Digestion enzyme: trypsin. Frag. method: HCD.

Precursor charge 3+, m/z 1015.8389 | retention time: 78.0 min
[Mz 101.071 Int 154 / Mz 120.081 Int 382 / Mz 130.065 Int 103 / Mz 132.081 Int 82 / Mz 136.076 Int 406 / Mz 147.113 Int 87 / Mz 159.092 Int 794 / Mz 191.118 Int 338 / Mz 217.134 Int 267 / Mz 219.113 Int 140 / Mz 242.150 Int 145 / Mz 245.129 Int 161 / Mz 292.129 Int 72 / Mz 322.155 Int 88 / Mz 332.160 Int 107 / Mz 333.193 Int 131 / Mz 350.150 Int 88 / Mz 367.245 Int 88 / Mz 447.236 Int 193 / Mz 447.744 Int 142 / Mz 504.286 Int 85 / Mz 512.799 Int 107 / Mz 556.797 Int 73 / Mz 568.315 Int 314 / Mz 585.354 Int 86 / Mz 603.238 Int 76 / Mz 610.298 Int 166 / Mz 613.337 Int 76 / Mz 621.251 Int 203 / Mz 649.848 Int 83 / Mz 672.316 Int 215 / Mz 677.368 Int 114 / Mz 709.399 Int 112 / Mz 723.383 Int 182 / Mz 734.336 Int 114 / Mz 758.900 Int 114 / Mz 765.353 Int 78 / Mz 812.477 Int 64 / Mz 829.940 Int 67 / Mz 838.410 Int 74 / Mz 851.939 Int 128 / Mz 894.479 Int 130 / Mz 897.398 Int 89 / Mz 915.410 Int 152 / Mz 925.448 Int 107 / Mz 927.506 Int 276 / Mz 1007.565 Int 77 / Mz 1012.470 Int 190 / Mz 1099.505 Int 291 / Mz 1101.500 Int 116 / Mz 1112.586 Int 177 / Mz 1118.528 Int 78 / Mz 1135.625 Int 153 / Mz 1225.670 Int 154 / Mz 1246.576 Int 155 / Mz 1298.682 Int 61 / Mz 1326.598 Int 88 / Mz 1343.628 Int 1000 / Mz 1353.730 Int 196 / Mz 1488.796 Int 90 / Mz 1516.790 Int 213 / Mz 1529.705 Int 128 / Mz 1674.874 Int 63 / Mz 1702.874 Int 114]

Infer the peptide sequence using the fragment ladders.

The precursor, m/z 1015.8389 with charge state 3+, has neutral mass 3044.495 Da.

Reading from the C-terminal end, the y series starts at water plus a proton (19.018):
y1 147.113: +128.095 = K
y2 333.193: +186.080 = W
y3 447.236: +114.043 = N
y4 610.298: +163.062 = Y
y5 723.383: +113.085 = L/I
y6 838.410: +115.027 = D
y7 925.448: +87.038 = S
y8 1012.470: +87.022 = S
y9 1099.505: +87.035 = S
y10 1246.576: +147.071 = F
y11 1343.628: +97.052 = P
y12 1529.705: +186.077 = W
From the last y ion up to MH+: 1515.80 = a gap (residues unknown)

b-ion ladder, read starting at the N-terminus, from a single proton (1.007):
b2 219.113: +218.106 = perhaps A + F (order unknown)
b ion 585.354: +366.241 = a gap (residues unknown)
b ion 812.477: +227.123 = perhaps A + R, or L/I + N, or Q + V (order unknown)
b ion 927.506: +115.029 = tentatively D
b ion 1112.586: +185.080 = perhaps A + N, or G + Q (order unknown)
b ion 1225.670: +113.084 = L/I
b ion 1353.730: +128.060 = Q
b ion 1516.790: +163.060 = Y
b ion 1702.874: +186.084 = W

Sequence with mass gaps: (218.106 Da)(366.241 Da)(227.123 Da)(115.029 Da)(185.080 Da)LQYWPFSSSDLYNWK. L stands for leucine or isoleucine, which have the same mass.

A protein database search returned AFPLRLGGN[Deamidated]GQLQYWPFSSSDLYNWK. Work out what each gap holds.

218.106: AF, 218.106 by calculation
366.241: PLR, 366.238 by calculation
227.123: LGG, 227.127 by calculation
115.029: N[Deamidated], 115.027 by calculation
185.080: GQ, 185.080 by calculation
Total: 3044.482 Da calculated, 3044.495 Da from the precursor.

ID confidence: very high, 98%
Ion assignments: {"101.071": "Q immonium", "120.081": "F immonium", "136.076": "Y immonium", "147.113": "y1+", "159.092": "W immonium", "191.118": "a2+", "217.134": "FP-CO internal", "219.113": "b2+", "242.150": "QL internal", "245.129": "FP internal", "292.129": "QY internal", "322.155": "YW-CO internal", "332.160": "PFS internal", "333.193": "y2+", "350.150": "YW internal", "367.245": "PLR internal", "447.236": "y3+", "556.797": "b11++", "585.354": "b5+", "610.298": "y4+", "613.337": "b12++", "621.251": "PFSSSD internal", "672.316": "y11++", "677.368": "b13++", "723.383": "y5+", "758.900": "b14++", "765.353": "y12++", "812.477": "b8+", "838.410": "y6+", "851.939": "b15++", "925.448": "y7+", "927.506": "b9+", "1012.470": "y8+", "1099.505": "y9+", "1112.586": "b11+", "1225.670": "b12+", "1246.576": "y10+", "1326.598": "y11-NH3+", "1343.628": "y11+", "1353.730": "b13+", "1488.796": "a14+", "1516.790": "b14+", "1529.705": "y12+", "1674.874": "a15+", "1702.874": "b15+"}